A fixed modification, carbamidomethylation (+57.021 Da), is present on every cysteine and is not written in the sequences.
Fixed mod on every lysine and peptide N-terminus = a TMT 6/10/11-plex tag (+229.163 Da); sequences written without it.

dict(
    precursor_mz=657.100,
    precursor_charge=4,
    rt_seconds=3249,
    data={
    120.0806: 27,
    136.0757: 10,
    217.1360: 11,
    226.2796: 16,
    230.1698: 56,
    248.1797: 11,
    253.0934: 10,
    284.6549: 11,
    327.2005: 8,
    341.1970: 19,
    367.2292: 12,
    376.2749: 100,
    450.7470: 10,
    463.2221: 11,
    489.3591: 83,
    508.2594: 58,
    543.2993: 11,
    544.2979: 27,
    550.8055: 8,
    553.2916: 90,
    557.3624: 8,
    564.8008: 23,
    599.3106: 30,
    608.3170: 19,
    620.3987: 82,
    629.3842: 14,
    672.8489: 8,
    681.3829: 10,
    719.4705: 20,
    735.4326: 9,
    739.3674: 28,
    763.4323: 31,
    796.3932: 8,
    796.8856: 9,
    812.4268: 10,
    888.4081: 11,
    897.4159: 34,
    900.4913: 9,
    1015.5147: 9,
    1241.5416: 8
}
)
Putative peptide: HADPLHDLSFDNSDLVMLK (prob. 99%)
Modified residues: only the fixed ones; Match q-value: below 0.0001; Stretches of unproven order: A2-D3, P4-L5, F10-D11, S13-D14
Peak assignments: 120.08 [Imm-F]; 230.17 [tag ion]; 253.09 [int. HD]; 367.23 [b1+]; 376.27 [y1+]; 450.75 [b6++]; 489.36 [y2+]; 508.26 [b7++]; 553.29 [b3+]; 564.80 [b8++]; 599.31 [b9-H2O++]; 608.32 [b9++]; 620.40 [y3+]; 672.85 [b10-H2O++]; 719.47 [y4+]; 735.43 [a5+]; 739.37 [b11++]; 763.43 [b5+]; 796.39 [b12++]; 888.41 [b14-H2O++]; 897.42 [b14++]; 900.49 [b6+]; 1015.51 [b7+]

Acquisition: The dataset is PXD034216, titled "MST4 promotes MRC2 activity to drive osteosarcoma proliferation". This sample is of Homo sapiens origin. Sample conditions: strain: SaOS-2; material: osteosarcoma cells; tmt mix: MST4 overexpression and empty vector control, three replicates each. The proteins had been digested by trypsin. Note that the data were acquired on Orbitrap Fusion with HCD fragmentation.